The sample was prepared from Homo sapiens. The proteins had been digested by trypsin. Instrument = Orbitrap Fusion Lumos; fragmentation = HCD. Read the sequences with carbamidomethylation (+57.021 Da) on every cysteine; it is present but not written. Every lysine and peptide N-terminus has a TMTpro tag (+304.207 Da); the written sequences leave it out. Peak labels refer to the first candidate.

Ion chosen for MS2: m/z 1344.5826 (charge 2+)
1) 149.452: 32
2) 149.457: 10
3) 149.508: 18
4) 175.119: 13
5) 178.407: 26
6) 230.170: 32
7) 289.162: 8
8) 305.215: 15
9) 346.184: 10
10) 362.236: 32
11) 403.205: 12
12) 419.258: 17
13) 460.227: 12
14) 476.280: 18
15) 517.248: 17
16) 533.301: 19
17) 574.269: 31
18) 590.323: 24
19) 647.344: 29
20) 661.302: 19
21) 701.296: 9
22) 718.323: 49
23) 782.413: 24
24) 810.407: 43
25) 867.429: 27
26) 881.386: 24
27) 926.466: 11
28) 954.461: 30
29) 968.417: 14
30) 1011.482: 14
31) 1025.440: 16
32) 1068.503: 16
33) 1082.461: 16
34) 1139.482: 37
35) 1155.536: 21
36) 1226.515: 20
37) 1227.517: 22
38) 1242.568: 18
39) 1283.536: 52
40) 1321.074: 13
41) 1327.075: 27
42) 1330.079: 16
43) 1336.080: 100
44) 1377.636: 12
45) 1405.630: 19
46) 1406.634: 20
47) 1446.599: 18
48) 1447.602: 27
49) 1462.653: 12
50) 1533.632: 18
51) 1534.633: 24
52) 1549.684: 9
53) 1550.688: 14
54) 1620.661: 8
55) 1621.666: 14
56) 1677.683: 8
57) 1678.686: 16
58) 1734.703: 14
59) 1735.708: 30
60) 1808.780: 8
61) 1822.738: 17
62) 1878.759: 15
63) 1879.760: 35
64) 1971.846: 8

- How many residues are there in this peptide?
  The peptide is 31 residues long.

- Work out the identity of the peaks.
  y1 +R = 175.119, y3 +GG = 289.162, y4 +G = 346.184, y5 +G = 403.205, y6 +G = 460.227, y7 +G = 517.248, y8 +G = 574.269, y9 +S = 661.302, y10 +G = 718.323, y11 +Y = 881.386, y12 +S = 968.417, y13 +G = 1025.440, y14 +G = 1082.461, y15 +G = 1139.482, y16 +S = 1226.515, y17 +G = 1283.536, y18 +Y = 1446.599, y19 +S = 1533.632, y20 +S = 1620.661, y21 +G = 1677.683, y22 +G = 1734.703, y24 +GS = 1878.759, b1 +G = 362.236, b2 +G = 419.258, b3 +G = 476.280, b4 +G = 533.301, b5 +G = 590.323, b6 +G = 647.344, b7 +Y = 810.407, b8 +G = 867.429, b9 +S = 954.461, b10 +G = 1011.482, b11 +G = 1068.503, b12 +S = 1155.536, b13 +S = 1242.568, b14 +Y = 1405.630, b15 +G = 1462.653, b16 +S = 1549.684, y10-NH3 = 701.296, a7 = 782.413, a9 = 926.466, a14 = 1377.636, parent-NH3++ = 1336.080, intact tag = 305.215, y16 M+1 = 1227.517, b14 M+1 = 1406.634, y18 M+1 = 1447.602, y19 M+1 = 1534.633, b16 M+1 = 1550.688, y20 M+1 = 1621.666, y21 M+1 = 1678.686

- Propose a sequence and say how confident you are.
    GGGGGGYGSGGSSYGSGGGSYGSGGGGGGGR, confident, 99%

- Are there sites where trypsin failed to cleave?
  None.

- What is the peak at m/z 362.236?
  m/z 362.236 is b1: the first residue (G), charge 1+.

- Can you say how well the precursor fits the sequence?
  The calculated value is m/z 1344.5831, and the resulting error is -0.4 ppm.